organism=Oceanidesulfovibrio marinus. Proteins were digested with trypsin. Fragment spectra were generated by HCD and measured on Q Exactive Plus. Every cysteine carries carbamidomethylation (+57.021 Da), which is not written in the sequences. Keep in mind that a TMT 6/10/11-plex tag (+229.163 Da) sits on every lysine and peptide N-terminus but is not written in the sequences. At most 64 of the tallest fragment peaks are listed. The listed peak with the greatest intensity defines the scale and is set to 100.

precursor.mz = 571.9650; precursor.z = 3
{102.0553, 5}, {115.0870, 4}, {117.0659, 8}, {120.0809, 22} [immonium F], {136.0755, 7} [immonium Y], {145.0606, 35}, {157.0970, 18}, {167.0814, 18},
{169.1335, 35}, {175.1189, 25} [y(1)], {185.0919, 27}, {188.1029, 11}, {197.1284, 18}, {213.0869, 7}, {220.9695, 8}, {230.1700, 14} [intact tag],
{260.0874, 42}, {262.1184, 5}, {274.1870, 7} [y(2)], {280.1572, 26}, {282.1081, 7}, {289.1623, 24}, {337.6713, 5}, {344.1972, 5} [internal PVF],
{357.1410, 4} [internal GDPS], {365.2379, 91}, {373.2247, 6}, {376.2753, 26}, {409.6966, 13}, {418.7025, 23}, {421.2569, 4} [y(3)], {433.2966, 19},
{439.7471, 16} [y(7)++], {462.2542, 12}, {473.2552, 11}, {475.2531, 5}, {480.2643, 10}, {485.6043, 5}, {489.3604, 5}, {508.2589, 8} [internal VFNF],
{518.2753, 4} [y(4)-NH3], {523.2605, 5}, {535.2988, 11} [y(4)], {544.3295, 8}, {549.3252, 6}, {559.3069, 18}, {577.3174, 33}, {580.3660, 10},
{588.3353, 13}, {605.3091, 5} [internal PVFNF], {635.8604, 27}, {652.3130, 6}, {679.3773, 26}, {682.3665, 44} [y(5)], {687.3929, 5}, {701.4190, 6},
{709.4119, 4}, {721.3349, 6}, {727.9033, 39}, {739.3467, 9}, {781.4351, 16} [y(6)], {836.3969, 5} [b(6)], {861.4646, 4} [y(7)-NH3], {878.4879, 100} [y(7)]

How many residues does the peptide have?
Peptide length = 13 residues.

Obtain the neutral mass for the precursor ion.
Neutral mass: 1712.873 Da; formula: (m/z − 1.00728) × 3.

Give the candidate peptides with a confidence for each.
SGDPSYPVFNFVR (confidence 99%)
Another precursor seems to contribute: GGMILSSEEFGK (3+), giving 376.2753 y(1) | 433.2966 y(2) | 475.2531 b(3) | 580.3660 y(3) | 588.3353 b(4) | 701.4190 b(5) | 709.4119 y(4)